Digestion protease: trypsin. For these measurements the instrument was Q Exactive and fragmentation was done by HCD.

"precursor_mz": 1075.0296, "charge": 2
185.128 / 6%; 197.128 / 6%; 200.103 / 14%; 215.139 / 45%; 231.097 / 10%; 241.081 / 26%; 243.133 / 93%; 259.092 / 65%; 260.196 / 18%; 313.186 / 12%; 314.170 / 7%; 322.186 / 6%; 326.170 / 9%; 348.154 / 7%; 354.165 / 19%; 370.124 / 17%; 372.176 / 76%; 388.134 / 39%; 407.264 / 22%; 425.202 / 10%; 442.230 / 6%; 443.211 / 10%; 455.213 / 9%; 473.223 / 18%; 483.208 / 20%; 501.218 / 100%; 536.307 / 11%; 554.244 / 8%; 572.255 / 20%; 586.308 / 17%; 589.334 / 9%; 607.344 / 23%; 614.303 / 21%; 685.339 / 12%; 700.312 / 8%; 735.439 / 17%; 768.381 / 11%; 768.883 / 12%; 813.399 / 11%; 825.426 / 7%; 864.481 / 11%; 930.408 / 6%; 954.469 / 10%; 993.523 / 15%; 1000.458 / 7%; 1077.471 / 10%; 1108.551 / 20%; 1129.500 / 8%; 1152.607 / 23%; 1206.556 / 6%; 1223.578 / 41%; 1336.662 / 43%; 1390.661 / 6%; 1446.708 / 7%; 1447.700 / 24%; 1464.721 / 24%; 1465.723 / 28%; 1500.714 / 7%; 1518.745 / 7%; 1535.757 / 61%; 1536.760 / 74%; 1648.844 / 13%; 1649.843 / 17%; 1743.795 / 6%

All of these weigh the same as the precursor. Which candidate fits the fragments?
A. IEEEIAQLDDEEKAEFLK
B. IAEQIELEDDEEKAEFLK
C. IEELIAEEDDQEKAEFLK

Answer: A (IEEEIAQLDDEEKAEFLK). Matched b and y ion counts: 20 for A, 13 for B and 8 for C.

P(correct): 99%
Ions assigned: internal IA (185.13) | internal AQ (200.10) | a2+ (215.14) | internal EE-CO (231.10) | internal EE-H2O (241.08) | b2+ (243.13) | internal EE (259.09) | y2+ (260.20) | internal IAQ (313.19) | internal EIA (314.17) | internal AEF (348.15) | b3-H2O+ (354.17) | internal EEE-H2O (370.12) | b3+ (372.18) | internal EEE (388.13) | y3+ (407.26) | internal EIAQ (442.23) | internal EEIA (443.21) | a4+ (473.22) | b4-H2O+ (483.21) | b4+ (501.22) | y4+ (536.31) | a5+ (586.31) | y5-H2O+ (589.33) | y5+ (607.34) | b5+ (614.30) | b6+ (685.34) | y6+ (735.44) | y13++ (768.38) | y13++ 13C (768.88) | b7+ (813.40) | y7+ (864.48) | y8+ (993.52) | y9+ (1108.55) | y10-NH3+ (1206.56) | y10+ (1223.58) | y11+ (1336.66) | y12-H2O+ (1446.71) | y12-NH3+ (1447.70) | y12+ (1464.72) | y12+ 13C (1465.72) | y13+ (1535.76) | y13+ 13C (1536.76) | y14+ (1648.84) | y14+ 13C (1649.84)